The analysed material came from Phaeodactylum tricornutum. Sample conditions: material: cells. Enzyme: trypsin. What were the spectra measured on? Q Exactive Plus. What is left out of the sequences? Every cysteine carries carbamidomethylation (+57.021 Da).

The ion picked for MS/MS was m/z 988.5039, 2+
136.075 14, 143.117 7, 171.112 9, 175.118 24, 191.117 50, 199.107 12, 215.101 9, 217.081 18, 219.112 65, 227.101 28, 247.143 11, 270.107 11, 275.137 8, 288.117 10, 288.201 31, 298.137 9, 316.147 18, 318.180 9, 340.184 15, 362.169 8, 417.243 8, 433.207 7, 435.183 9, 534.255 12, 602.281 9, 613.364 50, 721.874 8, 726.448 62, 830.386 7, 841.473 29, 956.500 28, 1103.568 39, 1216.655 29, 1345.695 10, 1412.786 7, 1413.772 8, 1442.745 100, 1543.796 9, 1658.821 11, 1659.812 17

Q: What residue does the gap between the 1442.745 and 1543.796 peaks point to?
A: The match is threonine (T): gap 101.051, residue mass 101.048.

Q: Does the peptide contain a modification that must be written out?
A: No, none.

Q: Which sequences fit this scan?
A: AFVDTPELFDDLPVEIR, probability 0.99

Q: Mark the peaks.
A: {"171.112": "internal TP-CO", "175.118": "y1", "191.117": "a2", "199.107": "internal TP", "215.101": "internal VD", "217.081": "internal DT", "219.112": "b2", "227.101": "internal PE", "247.143": "internal FV", "288.201": "y2", "298.137": "internal VDT-H2O", "316.147": "internal VDT", "318.180": "b3", "340.184": "internal PEL", "362.169": "internal FVD", "417.243": "y3", "433.207": "b4", "534.255": "b5", "602.281": "internal PELFD", "613.364": "y5", "721.874": "y12++", "726.448": "y6", "841.473": "y7", "956.500": "y8", "1103.568": "y9", "1216.655": "y10", "1345.695": "y11", "1442.745": "y12", "1543.796": "y13", "1658.821": "y14", "1659.812": "y14 13C"}

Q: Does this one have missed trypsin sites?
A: None present.

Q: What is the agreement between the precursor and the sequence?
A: Calc. m/z 988.5042, error -0.3 ppm.

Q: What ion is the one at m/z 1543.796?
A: m/z 1543.796 is due to y13, that is, the last 13 residues (TPELFDDLPVEIR), charge 1+.

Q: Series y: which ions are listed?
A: y1, y2, y3, y5, y6, y7, y8, y9, y10, y11, y12, y13 and y14.